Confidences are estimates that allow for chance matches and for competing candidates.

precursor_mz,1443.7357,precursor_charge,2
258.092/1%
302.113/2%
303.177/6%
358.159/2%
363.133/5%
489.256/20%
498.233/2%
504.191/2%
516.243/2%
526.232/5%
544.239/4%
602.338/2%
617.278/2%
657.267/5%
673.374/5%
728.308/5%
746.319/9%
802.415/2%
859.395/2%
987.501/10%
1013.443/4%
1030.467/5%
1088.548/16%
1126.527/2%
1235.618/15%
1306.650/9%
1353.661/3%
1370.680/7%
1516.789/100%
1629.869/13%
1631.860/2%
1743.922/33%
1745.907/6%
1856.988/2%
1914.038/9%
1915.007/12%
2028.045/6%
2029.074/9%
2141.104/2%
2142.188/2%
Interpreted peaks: 302.113 internal DW, 303.177 y2, 358.159 b3, 489.256 y3, 504.191 internal DWMA, 516.243 a4, 526.232 b4-H2O, 544.239 b4, 602.338 y4, 657.267 b5-H2O, 673.374 y5, 728.308 b6-H2O, 746.319 b6, 802.415 y6, 859.395 b7, 987.501 y8, 1013.443 b9-NH3, 1030.467 b9, 1088.548 y9, 1126.527 b10-NH3, 1235.618 y10, 1306.650 y11, 1353.661 b12-NH3, 1370.680 b12, 1516.789 y13, 1629.869 y14, 1743.922 y15, 1856.988 y16, 1914.038 y17, 2028.045 y18
Proposed peptide: EIDWMALNGINLPLAFTGQEAIWQR - 0.99
Modifications: none; Theoretical neutral mass: 2885.4534 Da; Source protein: Alpha-N-acetylglucosaminidase (NEMVEDRAFT_v1g89359, A7RQ06); Residues: 91-115; Measured neutral mass: 2885.457 Da; Stretches of unproven order: E1-D3, M5-A6, P13-L14, G18-Q19, Q24-R25

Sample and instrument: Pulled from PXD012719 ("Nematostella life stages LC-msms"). The biological material was derived from Nematostella vectensis. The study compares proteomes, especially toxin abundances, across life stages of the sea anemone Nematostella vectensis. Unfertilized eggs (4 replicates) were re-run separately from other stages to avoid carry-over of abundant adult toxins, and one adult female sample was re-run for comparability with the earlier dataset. Digestion: trypsin. Spectra were acquired on Q Exactive. Fragment m/z values are singly charged equivalents where a charge could be assigned, and as recorded otherwise.